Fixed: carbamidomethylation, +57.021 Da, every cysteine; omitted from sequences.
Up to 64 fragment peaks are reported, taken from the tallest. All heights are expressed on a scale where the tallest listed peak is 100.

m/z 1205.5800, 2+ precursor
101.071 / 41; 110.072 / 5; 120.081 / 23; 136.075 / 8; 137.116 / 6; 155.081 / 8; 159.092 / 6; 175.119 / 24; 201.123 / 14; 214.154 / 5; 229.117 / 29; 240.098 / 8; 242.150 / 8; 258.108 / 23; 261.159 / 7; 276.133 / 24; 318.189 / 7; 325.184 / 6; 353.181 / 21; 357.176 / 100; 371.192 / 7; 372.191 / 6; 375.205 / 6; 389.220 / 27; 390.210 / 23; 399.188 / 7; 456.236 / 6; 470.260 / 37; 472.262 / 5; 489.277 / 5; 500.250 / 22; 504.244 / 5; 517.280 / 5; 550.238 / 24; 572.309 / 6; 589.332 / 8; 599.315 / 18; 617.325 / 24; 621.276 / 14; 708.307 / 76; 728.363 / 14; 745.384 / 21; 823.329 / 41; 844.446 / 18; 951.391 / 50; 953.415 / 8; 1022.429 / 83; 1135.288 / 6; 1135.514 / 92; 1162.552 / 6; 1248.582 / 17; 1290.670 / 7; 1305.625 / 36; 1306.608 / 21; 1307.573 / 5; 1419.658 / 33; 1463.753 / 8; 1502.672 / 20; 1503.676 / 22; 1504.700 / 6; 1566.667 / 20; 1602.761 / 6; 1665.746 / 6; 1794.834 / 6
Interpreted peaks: 175.119 y1, 390.210 y3, 550.238 y4, 621.276 y5, 708.307 y6, 823.329 y7, 951.391 y8, 1022.429 y9, 1135.514 y10, 1305.625 y12, 1419.658 y13, 1665.746 y15, 229.117 b2, 357.176 b3, 470.260 b4, 617.325 b5, 745.384 b6, 844.446 b7, 1162.552 b10, 599.315 b5-H2O, 728.363 b6-NH3, 201.123 a2, 589.332 a5, 214.154 int. QL-CO, 240.098 int. EQ-H2O, 242.150 int. QL, 258.108 int. EQ, 261.159 int. LF, 276.133 int. FQ, 353.181 int. EQL-H2O, 371.192 int. EQL, 389.220 int. QLF, 101.071 Q immonium, 120.081 F immonium
Peptide call: VEQLFQVM[Oxidation]NGILAQDSACSQR [secure, 99%]
Modified residues: oxidation on M8 | Theoretical neutral mass: 2409.1417 Da | Intensity explained: 78% | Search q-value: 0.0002 | Protein match: DNA-dependent protein kinase catalytic subunit (PRKDC, P78527) | Taxon: Homo sapiens | Neutral mass: 2409.145 Da | Order not shown by the fragments: V1-E2, S19-Q20

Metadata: In terms of species, the sample is from Homo sapiens. Protease for the digest: trypsin. The spectra come from Q Exactive, and fragmentation was by HCD.